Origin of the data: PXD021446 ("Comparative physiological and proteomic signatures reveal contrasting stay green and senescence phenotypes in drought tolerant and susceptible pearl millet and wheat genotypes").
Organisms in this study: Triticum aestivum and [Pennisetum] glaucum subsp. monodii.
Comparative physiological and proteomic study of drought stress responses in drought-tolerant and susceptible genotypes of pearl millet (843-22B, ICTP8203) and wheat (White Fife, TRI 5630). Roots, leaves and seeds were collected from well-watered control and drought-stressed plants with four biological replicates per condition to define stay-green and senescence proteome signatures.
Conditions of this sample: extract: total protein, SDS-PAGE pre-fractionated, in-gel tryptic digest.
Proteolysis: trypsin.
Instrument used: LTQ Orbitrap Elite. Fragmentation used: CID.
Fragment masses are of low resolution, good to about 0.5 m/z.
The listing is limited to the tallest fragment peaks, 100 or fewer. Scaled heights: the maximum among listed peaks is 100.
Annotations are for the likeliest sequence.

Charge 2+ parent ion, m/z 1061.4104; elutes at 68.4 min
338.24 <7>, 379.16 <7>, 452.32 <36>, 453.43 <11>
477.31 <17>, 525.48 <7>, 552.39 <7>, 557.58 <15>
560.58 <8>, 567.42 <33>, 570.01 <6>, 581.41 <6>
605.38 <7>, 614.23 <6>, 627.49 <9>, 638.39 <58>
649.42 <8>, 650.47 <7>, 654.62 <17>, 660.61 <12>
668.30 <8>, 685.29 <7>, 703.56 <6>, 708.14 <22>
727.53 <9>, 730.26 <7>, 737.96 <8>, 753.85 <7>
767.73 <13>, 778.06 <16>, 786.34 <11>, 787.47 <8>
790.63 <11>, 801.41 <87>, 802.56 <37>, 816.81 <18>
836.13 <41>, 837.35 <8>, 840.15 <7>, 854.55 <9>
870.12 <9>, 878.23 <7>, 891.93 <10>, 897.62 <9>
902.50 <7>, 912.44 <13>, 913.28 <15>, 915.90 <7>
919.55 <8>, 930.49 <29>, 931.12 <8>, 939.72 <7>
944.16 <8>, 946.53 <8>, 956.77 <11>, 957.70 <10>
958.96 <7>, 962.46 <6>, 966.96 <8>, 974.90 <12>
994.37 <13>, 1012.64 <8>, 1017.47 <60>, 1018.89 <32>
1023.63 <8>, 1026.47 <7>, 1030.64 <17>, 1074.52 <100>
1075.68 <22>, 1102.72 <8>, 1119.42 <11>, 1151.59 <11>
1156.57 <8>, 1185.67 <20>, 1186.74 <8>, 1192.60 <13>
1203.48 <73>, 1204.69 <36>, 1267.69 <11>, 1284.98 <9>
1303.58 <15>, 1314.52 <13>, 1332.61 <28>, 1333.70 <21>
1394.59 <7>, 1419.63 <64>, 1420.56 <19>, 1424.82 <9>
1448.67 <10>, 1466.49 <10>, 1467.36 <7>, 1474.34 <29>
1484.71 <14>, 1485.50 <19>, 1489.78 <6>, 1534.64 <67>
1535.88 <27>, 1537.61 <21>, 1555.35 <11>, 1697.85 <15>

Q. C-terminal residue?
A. The residue is arginine (R).

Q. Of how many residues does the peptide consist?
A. 18 residues in total.

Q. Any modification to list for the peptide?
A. No modification to report.

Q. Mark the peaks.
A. 338.24 is y2, 452.32 is y3, 567.42 is y4, 638.39 is y5, 801.41 is y6, 930.49 is y7, 1017.47 is y8, 1074.52 is y9, 1203.48 is y10, 1332.61 is y11, 1419.63 is y12, 1534.64 is y13, 1697.85 is y14, 931.12 is y15^2, 919.55 is b8, 1192.60 is b11, 1484.71 is b13, 912.44 is y7-18, 685.29 is b6-18, 1303.58 is b12-18, 1537.61 is b14-18, 453.43 is y3 iso1, 802.56 is y6 iso1, 1075.68 is y9 iso1, 1333.70 is y11 iso1, 1420.56 is y12 iso1

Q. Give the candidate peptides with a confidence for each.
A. SSSYYDSEEGSEYADNYR, probability 0.99

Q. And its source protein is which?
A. Uncharacterized protein (LOC123097680, A0A3B6JL34, Triticum aestivum), residues 213 to 230 (other genes whose proteins hold it: 1).